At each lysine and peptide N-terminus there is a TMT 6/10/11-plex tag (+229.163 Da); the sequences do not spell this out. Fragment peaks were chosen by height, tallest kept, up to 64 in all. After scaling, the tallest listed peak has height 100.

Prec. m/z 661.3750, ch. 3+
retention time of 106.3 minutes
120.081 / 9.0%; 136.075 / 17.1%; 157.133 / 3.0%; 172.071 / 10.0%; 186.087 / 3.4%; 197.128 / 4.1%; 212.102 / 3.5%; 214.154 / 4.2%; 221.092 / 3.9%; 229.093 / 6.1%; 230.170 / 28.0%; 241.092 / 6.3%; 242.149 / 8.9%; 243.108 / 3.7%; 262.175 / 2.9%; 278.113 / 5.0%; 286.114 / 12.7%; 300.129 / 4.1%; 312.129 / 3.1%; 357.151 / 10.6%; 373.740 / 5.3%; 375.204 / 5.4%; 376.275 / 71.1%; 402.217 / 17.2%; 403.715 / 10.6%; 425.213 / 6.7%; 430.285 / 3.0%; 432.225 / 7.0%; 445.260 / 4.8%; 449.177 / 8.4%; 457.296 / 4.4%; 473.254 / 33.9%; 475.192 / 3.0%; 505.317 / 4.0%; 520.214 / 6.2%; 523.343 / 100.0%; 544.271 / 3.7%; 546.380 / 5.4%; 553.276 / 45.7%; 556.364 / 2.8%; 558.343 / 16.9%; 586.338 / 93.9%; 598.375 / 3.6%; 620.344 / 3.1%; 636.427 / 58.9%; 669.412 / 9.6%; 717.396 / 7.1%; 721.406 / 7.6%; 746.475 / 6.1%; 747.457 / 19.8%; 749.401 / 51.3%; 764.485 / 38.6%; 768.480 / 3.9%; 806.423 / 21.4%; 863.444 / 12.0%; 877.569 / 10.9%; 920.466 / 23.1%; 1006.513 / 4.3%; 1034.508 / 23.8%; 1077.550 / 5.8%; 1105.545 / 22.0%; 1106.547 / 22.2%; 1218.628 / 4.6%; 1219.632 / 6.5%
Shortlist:
1. GDAIYGGGNALQLFK: very strong, 99%
Formula: C85[13C]8H146N20[15N]2O25
Calculated mass: 1981.1039 Da
Precursor mass error: -0.3 ppm
Matched intensity: 82%
Backbone bonds with an ion: 13 of 14
Protein match: Proteasome assembly chaperone 2 (Dmel\CG12321, Q9VEC2)
Protein's organism: Drosophila melanogaster
Residues whose order the peaks leave open: G1-D2
Peak identities: {"y1": 376.275, "y2": 523.343, "y2++": 262.175, "y3": 636.427, "y4": 764.485, "y5": 877.569, "b2": 402.217, "b3": 473.254, "b4": 586.338, "b5": 749.401, "b6": 806.423, "b7": 863.444, "b8": 920.466, "b9": 1034.508, "b10": 1105.545, "b11": 1218.628, "y4-H2O": 746.475, "y4-NH3": 747.457, "a3": 445.260, "a4": 558.343, "a5": 721.406, "a9": 1006.513, "a10": 1077.550, "internal-GN": 172.071, "internal-NA": 186.087, "internal-LQ-CO": 214.154, "internal-YG": 221.092, "internal-GGN": 229.093, "internal-LQ": 242.149, "internal-GNA": 243.108, "internal-YGG": 278.113, "internal-GGGN": 286.114, "internal-GGNA": 300.129, "imm F": 120.081, "imm Y": 136.075, "whole tag": 230.170, "b10 isotope": 1106.547, "b11 isotope": 1219.632}

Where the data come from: Sample: Drosophila melanogaster. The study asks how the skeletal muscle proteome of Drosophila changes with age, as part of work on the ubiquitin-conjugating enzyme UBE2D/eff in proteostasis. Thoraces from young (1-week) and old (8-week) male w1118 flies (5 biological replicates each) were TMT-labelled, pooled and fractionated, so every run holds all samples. Experimental condition: run type: fraction series; strain: w1118; material: thorax (skeletal muscle), male; mixed conditions: age 1 week and 8 weeks; fraction: 3. The sample was digested using trypsin. Mass spectrometer: Orbitrap Fusion. Fragmentation method: HCD.